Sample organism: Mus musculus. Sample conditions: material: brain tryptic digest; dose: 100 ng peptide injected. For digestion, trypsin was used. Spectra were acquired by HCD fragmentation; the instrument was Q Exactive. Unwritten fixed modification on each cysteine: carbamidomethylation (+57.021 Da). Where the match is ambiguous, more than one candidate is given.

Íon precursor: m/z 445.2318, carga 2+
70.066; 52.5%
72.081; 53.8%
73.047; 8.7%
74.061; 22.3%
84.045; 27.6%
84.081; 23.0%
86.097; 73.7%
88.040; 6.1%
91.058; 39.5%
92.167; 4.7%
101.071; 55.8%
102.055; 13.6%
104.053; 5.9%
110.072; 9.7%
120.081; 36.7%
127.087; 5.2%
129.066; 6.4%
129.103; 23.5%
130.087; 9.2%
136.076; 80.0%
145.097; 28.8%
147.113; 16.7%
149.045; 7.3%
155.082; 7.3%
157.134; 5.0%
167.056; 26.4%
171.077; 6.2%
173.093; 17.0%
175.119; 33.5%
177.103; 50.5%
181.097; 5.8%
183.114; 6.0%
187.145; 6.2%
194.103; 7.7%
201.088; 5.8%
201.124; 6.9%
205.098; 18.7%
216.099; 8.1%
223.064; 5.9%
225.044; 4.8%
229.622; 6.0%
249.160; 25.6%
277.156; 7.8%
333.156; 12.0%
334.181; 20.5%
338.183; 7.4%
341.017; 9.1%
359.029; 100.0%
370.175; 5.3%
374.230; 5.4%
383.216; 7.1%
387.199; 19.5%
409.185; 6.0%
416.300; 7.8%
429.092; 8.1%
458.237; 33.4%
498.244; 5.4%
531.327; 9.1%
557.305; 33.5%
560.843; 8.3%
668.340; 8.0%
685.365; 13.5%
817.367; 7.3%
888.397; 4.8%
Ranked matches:
- GFQVAPDR	high
Monoisotopic mass: 888.4454 Da; Precursor mass error: +4.1 ppm; Cleavages seen: 5 of 7; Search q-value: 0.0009; From protein: Cytoplasmic aconitate hydratase (Aco1, P28271); Measured neutral mass: 888.449 Da; Residues whose order the peaks leave open: G1-F2, P6-D7
Fragment assignments: 70.07 = imm(P) | 72.08 = imm(V) | 84.05 = imm(Q-17) | 88.04 = imm(D) | 101.07 = imm(Q) | 120.08 = imm(F) | 175.12 = y1 | 177.10 = a2 | 205.10 = b2 | 229.62 = y4^2 | 333.16 = b3 | 334.18 = y6-18^2 | 370.18 = y3-17 | 387.20 = y3 | 458.24 = y4 | 557.31 = y5 | 668.34 = y6-17 | 685.37 = y6